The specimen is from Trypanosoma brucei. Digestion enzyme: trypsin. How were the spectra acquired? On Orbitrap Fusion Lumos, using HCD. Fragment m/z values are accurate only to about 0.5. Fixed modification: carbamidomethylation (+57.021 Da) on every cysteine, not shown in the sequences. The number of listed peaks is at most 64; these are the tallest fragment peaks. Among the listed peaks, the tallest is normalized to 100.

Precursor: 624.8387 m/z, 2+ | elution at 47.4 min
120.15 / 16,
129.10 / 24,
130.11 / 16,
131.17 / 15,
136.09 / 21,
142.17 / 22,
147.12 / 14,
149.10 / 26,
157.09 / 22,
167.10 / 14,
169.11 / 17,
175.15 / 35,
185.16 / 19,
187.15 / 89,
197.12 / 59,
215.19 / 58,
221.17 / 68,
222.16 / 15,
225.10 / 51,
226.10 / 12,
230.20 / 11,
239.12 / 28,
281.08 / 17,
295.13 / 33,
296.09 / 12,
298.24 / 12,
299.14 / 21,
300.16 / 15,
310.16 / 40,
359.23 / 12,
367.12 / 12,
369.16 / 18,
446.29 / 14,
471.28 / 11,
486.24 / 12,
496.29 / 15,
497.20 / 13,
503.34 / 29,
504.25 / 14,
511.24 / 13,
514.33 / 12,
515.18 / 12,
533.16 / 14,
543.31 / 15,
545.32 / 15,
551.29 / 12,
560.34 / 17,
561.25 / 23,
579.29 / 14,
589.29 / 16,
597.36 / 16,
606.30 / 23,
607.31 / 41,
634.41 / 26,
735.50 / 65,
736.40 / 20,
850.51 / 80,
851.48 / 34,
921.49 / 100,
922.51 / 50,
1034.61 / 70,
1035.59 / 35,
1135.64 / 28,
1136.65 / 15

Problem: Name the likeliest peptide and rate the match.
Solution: ITLADTMTQVR [firm, 99%]

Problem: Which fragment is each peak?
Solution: 175.15 (y1 +R); 503.34 (y4 +TQV); 634.41 (y5 +M); 735.50 (y6 +T); 850.51 (y7 +D); 921.49 (y8 +A); 1034.61 (y9 +L); 1135.64 (y10 +T); 215.19 (b2 +IT); 514.33 (b5 +LAD); 157.09 (y1-18); 197.12 (b2-18); 496.29 (b5-18); 597.36 (b6-18); 187.15 (a2); 736.40 (y6 13C); 851.48 (y7 13C); 922.51 (y8 13C); 1035.59 (y9 13C); 1136.65 (y10 13C)

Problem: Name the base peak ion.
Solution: The ion observed at m/z 921.49 is y8. It represents the last 8 residues (ADTMTQVR), charge 1+.

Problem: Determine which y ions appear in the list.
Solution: y1, y4, y5, y6, y7, y8, y9 and y10.

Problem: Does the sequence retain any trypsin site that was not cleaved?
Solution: Missed sites: 0.